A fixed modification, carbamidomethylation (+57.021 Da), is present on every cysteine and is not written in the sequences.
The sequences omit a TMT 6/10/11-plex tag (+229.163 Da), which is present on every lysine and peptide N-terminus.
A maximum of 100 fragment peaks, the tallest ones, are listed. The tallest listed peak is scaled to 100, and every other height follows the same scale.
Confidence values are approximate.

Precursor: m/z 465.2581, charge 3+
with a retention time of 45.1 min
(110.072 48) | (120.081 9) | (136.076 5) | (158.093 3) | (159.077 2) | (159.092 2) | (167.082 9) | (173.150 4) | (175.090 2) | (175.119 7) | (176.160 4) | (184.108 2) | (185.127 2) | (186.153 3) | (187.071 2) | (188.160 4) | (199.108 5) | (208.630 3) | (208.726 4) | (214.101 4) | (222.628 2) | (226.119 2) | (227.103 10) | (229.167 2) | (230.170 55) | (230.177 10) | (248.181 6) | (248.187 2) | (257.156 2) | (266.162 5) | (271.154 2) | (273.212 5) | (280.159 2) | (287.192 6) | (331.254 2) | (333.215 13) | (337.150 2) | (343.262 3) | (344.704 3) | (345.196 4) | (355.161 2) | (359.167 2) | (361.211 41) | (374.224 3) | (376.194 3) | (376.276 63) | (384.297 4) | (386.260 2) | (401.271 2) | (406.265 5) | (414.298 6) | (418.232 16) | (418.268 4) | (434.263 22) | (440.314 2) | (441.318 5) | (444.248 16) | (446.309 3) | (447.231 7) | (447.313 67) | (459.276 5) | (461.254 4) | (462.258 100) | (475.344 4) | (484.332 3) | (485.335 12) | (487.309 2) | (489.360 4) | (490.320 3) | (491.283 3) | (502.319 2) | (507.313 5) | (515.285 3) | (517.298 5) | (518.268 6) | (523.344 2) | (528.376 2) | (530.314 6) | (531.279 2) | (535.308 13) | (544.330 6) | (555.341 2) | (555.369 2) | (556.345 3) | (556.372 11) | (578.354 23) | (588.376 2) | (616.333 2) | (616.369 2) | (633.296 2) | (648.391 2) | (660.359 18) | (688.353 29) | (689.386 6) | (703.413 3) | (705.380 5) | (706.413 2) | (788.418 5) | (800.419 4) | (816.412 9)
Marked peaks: 376.276 -> y1+, 447.313 -> y2+, 578.354 -> y3+, 706.413 -> y4+, 418.232 -> y5++, 361.211 -> b1+, 462.258 -> b2+, 688.353 -> b4+, 816.412 -> b5+, 689.386 -> y4-NH3+, 345.196 -> y4-NH3++, 444.248 -> b2-H2O+, 333.215 -> a1+, 434.263 -> a2+, 660.359 -> a4+, 788.418 -> a5+, 199.108 -> internal TP, 227.103 -> internal PE, 337.150 -> internal PEQ-H2O, 355.161 -> internal PEQ, 230.170 -> cleaved tag
Best match: MTPEQMAK (very high, 99%)
Modified residues: only the fixed ones | Elemental formula: C54[13C]8H106N12[15N]2O17S2 | Calculated monoisotopic mass: 1392.7511 Da | Error: +1.0 ppm | Explained intensity: 59% | Bonds covered: 7 of 7 | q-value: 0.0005 | From protein: Unconventional myosin-VI (MYO6, Q9UM54) | Position in protein: 1053-1060 | Observed mass: 1392.752 Da

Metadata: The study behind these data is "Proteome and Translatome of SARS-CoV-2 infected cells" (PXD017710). The sample was taken from Homo sapiens. Conditions of this sample: run type: fraction series; material: cells; fraction: 5. Proteins were cut into peptides with trypsin. Which instrument and fragmentation? Q Exactive HF and HCD.